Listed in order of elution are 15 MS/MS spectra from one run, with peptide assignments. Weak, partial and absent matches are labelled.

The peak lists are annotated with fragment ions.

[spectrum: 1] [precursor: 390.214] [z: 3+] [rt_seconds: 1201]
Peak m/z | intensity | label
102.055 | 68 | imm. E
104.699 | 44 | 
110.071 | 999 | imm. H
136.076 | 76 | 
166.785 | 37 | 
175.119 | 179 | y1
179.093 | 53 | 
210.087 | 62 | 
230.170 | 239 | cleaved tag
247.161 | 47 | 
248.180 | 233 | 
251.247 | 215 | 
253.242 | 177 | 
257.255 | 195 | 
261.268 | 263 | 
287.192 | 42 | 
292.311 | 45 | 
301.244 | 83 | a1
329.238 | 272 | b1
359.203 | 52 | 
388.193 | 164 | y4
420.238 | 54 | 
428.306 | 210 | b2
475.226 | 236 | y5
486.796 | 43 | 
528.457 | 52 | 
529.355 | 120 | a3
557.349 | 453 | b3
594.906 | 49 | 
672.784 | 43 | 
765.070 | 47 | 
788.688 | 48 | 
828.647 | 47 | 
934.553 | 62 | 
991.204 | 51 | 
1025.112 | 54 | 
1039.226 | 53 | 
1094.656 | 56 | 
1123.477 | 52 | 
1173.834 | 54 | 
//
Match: (+229.16)-VVEHSS(-18.01)GSR (45%) or (+229.16)-VVEHSSGS(-18.01)R (40%)
The doubt is over which residue is modified.
Precursor neutral mass: 1167.620 Da

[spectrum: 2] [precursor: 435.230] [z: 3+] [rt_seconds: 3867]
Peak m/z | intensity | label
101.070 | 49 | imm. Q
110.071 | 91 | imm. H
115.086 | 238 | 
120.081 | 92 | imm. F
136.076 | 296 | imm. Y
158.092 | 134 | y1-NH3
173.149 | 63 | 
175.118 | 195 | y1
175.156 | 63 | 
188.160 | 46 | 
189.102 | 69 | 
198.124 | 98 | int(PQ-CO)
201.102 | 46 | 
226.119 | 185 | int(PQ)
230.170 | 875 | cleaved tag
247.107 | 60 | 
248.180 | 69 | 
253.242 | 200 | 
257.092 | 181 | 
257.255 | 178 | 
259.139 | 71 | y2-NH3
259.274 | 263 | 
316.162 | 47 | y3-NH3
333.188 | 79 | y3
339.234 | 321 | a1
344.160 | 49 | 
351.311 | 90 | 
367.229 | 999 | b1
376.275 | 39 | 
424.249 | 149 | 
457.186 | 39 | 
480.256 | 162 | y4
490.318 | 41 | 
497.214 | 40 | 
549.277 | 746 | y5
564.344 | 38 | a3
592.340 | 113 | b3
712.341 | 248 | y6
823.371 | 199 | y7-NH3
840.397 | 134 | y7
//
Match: (+229.16)-HPQYS(-18.01)FGTR (90%)
Elemental formula: C57[13C]4H87N16[15N]O15 | Matched intensity: 73% | Cleavages seen: 7 of 8 | Precursor neutral mass: 1302.668 Da

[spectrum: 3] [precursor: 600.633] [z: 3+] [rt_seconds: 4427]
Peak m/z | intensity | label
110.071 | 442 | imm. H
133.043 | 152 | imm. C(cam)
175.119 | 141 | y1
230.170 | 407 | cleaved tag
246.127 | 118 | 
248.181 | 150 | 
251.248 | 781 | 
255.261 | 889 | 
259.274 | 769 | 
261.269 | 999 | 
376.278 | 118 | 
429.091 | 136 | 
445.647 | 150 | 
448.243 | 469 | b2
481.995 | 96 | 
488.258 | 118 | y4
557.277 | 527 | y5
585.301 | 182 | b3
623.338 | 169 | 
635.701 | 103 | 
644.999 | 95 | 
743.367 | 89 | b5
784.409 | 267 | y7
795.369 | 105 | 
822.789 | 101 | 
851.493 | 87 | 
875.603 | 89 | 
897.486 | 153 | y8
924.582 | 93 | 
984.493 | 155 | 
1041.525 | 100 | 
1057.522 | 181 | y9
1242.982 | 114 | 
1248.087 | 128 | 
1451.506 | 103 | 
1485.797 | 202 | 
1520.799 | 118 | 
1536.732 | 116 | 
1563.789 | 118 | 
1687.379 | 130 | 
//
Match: (+229.16)-SMHSAC(+57.02)LNLS(-18.01)ANQR (90%)
Elemental formula: C70[13C]4H123N24[15N]O23S2 | Matched intensity: 33% | Cleavages seen: 8 of 13 | Precursor neutral mass: 1798.877 Da

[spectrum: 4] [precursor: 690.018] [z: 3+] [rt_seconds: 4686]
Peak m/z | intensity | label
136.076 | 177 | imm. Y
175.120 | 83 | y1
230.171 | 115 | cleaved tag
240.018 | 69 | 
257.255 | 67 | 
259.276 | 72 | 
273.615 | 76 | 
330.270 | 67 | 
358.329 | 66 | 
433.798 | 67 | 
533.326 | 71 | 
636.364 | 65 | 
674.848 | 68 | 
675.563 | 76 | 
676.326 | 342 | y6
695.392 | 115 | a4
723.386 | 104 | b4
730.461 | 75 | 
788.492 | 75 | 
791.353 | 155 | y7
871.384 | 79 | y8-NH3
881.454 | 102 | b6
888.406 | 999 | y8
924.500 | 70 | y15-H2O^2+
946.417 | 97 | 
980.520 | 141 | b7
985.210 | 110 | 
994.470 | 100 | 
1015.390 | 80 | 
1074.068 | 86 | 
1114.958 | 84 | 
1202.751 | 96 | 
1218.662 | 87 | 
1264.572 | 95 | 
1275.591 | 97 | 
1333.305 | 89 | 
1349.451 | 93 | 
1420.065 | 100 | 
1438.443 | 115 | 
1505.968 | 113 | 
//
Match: SDYK(+229.16)ASVTVPDSTSPER (90%)
Elemental formula: C85[13C]4H143N22[15N]O33 | Matched intensity: 51% | Cleavages seen: 7 of 16 | Precursor neutral mass: 2067.032 Da

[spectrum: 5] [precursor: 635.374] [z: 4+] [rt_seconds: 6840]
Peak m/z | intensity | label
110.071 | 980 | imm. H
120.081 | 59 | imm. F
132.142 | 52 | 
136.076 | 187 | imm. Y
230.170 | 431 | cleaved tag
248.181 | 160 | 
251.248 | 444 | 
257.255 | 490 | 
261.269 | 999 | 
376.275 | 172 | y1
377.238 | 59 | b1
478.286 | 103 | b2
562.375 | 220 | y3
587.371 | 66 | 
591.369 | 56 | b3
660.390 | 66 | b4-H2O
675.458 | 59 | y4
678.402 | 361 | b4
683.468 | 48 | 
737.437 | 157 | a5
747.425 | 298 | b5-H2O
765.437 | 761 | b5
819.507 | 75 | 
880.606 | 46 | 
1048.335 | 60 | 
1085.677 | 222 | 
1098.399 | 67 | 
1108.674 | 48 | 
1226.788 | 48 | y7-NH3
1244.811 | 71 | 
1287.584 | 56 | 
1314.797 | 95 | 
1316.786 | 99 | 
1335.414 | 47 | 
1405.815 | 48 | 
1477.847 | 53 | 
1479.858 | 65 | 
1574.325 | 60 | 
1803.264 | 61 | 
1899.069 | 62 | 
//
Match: (+229.16)-FTLSSHYGATPNK(+229.16)LSVK(+229.16) isolated at M+1 (99%)
Elemental formula: C108[13C]12H192N25[15N]3O31 | Matched intensity: 53% | Cleavages seen: 8 of 16 | Precursor neutral mass: 2537.467 Da (M+1 peak)

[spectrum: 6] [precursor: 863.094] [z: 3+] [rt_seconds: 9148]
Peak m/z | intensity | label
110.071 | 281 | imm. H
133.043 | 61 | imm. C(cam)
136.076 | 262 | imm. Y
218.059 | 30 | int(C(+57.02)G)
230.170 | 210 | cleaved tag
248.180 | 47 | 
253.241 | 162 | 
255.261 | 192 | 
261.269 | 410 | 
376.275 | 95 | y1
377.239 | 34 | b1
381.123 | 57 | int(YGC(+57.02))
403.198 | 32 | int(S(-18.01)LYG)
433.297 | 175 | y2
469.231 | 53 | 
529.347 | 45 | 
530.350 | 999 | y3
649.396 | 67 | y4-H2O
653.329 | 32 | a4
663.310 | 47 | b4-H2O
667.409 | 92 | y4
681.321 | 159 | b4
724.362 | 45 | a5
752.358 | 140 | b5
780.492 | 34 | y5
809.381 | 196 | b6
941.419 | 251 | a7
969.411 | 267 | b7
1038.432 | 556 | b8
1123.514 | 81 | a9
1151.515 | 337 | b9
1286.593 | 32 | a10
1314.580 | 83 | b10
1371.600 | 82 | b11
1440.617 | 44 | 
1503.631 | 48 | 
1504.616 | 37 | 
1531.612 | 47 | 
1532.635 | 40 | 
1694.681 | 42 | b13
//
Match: (+229.16)-FC(+57.02)GSAGC(+57.02)S(-18.01)LYGC(+57.02)YLLHPGK(+229.16) (90%)
Elemental formula: C110[13C]8H177N27[15N]2O30S3 | Matched intensity: 81% | Cleavages seen: 15 of 18 | Precursor neutral mass: 2586.260 Da

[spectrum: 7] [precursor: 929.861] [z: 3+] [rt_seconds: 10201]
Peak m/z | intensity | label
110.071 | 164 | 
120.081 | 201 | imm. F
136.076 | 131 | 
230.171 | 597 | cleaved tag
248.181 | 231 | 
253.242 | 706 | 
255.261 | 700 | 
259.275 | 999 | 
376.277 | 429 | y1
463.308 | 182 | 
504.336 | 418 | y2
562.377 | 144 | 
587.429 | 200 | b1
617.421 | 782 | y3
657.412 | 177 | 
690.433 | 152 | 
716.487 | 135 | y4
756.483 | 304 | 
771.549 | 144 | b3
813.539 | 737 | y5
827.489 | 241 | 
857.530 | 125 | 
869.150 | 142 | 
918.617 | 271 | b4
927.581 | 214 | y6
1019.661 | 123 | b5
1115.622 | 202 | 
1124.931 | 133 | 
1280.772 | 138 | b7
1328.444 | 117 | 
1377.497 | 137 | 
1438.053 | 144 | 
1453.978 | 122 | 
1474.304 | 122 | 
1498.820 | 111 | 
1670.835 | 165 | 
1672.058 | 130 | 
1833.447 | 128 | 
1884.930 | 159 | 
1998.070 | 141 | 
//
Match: (+229.16)-K(+229.16)LAFTFNSESFENPVLQK(+229.16) isolated at M+1 (99%)
Elemental formula: C121[13C]12H207N26[15N]3O35 | Matched intensity: 41% | Cleavages seen: 11 of 17 | Precursor neutral mass: 2786.561 Da (M+1 peak)

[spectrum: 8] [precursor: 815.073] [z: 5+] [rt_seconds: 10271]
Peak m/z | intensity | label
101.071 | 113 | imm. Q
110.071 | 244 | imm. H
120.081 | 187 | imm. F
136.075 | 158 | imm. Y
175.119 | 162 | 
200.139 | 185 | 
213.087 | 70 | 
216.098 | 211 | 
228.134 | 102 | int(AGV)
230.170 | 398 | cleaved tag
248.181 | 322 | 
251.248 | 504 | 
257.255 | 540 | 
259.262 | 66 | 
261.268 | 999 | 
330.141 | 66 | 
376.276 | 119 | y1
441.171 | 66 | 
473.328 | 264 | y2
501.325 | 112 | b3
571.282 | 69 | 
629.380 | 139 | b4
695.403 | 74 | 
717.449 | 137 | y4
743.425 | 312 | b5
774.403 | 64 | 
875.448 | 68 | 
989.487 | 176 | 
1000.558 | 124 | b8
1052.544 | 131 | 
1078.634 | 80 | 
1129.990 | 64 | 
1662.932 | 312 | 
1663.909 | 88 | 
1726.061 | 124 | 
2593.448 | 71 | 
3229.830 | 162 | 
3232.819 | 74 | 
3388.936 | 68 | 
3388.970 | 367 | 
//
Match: (+229.16)-SLAQNISGVIMFHETFYQK(+229.16)NK(+229.16)AGVPFPK(+229.16) isolated at M+3 (80%) or (+229.16)-SLAQNISGVIMFHETFYQK(+229.16)N(+0.98)K(+229.16)AGVPFPK(+229.16) isolated at M+2 (5%)
The 1 Da shift has two readings: isotope or deamidation.
Precursor neutral mass: 4070.329 Da (M+3 peak)

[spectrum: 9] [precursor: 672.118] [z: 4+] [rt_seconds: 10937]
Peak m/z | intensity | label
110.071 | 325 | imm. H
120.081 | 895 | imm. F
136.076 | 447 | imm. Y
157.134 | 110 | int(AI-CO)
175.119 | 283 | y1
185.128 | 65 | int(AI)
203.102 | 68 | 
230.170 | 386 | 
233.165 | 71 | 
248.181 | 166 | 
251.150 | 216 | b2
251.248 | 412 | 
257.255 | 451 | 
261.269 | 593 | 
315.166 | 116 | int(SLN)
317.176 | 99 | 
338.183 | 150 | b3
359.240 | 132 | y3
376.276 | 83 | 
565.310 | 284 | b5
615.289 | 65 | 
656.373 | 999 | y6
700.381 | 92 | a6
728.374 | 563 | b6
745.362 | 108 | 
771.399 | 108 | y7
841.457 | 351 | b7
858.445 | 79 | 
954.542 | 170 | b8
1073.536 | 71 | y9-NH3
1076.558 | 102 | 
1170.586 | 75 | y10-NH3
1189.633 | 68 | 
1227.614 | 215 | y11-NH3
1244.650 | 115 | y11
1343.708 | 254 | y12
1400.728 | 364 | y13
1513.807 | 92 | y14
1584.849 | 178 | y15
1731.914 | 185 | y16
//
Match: LHSLNYLLFAIGVGPYRDPAELAR (99%)
Elemental formula: C125H193N33O33 | Matched intensity: 71% | Cleavages seen: 15 of 23 | Precursor neutral mass: 2684.443 Da

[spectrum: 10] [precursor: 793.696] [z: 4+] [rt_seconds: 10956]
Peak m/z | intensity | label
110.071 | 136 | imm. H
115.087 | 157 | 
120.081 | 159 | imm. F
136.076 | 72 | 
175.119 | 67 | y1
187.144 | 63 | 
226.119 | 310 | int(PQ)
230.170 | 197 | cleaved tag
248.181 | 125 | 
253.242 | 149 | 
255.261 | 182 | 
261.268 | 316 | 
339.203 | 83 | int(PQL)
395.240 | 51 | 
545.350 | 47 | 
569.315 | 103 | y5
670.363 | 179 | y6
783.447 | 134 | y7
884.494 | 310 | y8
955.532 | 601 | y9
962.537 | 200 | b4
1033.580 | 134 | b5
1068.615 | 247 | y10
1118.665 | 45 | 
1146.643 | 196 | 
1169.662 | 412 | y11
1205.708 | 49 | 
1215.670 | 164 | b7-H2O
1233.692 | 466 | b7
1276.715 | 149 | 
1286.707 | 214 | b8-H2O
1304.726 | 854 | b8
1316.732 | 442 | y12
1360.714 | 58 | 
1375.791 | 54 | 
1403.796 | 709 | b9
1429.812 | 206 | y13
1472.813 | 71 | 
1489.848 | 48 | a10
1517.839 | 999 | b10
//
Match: (+229.16)-MK(+229.16)EDALSAVNPQLFTIATLTGH(+15.99)AIR (70%)
Precursor neutral mass: 3170.755 Da

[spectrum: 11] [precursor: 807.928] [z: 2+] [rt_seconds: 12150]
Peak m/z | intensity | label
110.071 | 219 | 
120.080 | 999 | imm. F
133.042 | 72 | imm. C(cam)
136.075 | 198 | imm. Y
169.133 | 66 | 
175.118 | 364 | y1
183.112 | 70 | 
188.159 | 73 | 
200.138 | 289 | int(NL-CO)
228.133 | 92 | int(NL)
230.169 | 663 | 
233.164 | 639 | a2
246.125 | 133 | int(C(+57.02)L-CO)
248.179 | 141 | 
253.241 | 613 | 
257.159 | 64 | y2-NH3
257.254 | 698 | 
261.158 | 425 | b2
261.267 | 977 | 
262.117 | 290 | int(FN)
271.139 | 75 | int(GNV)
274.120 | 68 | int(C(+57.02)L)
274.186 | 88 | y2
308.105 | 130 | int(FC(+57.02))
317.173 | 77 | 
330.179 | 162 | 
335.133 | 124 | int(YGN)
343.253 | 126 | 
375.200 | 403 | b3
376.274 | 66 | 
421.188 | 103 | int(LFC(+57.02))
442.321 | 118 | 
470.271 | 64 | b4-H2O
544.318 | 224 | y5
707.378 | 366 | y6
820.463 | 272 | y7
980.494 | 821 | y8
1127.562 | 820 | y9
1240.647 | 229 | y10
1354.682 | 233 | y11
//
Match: LFNLFC(+57.02)LYGNVVR (99%)
Elemental formula: C76H115N19O18S | Matched intensity: 65% | Cleavages seen: 9 of 12 | Precursor neutral mass: 1613.841 Da

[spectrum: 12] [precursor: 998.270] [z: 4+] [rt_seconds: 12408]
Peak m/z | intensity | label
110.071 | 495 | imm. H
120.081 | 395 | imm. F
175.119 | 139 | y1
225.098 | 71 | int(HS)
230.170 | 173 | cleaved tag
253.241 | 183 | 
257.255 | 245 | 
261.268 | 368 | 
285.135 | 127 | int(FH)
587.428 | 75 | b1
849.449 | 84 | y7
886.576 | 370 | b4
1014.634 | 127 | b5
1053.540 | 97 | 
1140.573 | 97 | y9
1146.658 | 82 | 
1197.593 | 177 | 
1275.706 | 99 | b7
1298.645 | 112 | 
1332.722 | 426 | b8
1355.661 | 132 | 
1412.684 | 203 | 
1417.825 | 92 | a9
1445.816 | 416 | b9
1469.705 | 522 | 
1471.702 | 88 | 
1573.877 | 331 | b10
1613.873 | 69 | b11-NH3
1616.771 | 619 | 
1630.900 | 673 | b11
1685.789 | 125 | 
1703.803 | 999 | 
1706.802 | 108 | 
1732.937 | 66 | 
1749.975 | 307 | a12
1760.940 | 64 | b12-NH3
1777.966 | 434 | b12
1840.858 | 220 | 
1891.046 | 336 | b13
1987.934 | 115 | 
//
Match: (+229.16)-K(+229.16)LADQC(+57.02)TGLQGFLIFHSFGGPDQYTSLLMER isolated at M+2 (90%)
Elemental formula: C174[13C]8H281N43[15N]2O51S2 | Matched intensity: 55% | Cleavages seen: 13 of 30 | Precursor neutral mass: 3989.051 Da (M+2 peak)

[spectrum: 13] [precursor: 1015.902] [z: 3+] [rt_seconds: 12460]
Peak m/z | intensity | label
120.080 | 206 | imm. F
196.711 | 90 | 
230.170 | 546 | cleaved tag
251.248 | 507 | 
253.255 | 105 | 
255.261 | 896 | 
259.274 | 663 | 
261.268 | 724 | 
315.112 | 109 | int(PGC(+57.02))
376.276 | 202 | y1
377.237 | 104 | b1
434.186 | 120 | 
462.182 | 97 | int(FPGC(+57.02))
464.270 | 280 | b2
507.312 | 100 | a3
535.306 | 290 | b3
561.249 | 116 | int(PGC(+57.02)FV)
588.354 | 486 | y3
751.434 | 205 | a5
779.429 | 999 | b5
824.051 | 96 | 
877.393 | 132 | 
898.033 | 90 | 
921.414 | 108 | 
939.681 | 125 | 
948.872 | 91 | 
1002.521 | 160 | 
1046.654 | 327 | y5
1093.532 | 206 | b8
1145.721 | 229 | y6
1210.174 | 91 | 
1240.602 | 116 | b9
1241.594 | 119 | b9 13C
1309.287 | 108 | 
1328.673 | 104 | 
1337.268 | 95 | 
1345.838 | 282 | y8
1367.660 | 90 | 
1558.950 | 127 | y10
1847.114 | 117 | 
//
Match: (+229.16)-FSAPFPGC(+57.02)FVFNVSLVTK(+229.16)PDK(+229.16) isolated at M+1 (99%)
Elemental formula: C136[13C]12H225N28[15N]3O35S | Matched intensity: 53% | Cleavages seen: 12 of 20 | Precursor neutral mass: 3044.684 Da (M+1 peak)

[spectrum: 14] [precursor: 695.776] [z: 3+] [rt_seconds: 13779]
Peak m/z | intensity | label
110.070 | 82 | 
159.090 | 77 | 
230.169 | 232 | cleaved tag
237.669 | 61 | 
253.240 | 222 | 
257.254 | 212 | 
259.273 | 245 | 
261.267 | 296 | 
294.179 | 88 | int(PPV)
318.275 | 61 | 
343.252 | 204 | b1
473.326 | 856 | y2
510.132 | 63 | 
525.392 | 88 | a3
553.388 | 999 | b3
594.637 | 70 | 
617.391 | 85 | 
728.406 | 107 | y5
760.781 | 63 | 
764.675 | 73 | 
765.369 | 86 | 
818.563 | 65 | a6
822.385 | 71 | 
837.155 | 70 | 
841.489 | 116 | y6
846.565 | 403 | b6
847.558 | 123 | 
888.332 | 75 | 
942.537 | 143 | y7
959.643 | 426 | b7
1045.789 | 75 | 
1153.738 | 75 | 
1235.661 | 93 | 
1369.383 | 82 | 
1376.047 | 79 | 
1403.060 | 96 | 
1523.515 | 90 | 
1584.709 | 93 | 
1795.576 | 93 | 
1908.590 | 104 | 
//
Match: (+229.16)-LPLPPVLLATLGT(-18.01)DPK(+229.16) (60%) or (+229.16)-LPLPPVLLATLGTD(-18.01)PK(+229.16) (25%)
The doubt is over which residue is modified.
Precursor neutral mass: 2084.306 Da

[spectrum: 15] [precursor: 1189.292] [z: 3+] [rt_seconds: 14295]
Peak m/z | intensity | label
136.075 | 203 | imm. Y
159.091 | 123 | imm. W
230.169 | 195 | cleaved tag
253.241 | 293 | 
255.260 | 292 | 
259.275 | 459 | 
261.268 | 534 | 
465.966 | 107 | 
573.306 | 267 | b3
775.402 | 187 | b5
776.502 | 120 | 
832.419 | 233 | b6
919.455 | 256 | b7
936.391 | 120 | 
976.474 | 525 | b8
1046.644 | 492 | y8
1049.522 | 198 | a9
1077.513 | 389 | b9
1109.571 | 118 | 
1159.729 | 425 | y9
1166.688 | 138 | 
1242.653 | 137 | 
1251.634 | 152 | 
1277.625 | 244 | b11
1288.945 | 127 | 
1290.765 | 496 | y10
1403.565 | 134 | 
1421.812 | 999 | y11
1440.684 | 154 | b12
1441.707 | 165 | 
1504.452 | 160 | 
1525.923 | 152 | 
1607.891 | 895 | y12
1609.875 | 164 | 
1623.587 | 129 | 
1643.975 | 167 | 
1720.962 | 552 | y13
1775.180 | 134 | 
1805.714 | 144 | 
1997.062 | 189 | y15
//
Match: (+229.16)-EVDTTGSGTISYQEFLWMMLGGK(+229.16)SSILR isolated at M+1 (99%)
Elemental formula: C153[13C]8H256N36[15N]2O48S2 | Matched intensity: 64% | Cleavages seen: 15 of 27 | Precursor neutral mass: 3564.854 Da (M+1 peak)

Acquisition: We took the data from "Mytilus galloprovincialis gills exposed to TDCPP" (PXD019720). In terms of species, the sample is from Mytilus galloprovincialis. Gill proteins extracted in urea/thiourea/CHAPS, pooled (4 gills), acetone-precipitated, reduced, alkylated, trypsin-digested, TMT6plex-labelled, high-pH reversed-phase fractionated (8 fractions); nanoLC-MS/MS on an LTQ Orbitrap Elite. The sample: run type: fraction series; material: gills; mixed conditions: control, solvent control (acetone) and TDCPP 10 µg/L at 7 and 28 days; extract: high pH reversed-phase peptide fraction; fraction: fraction 8. Proteins were digested with trypsin. Recorded on LTQ Orbitrap Elite.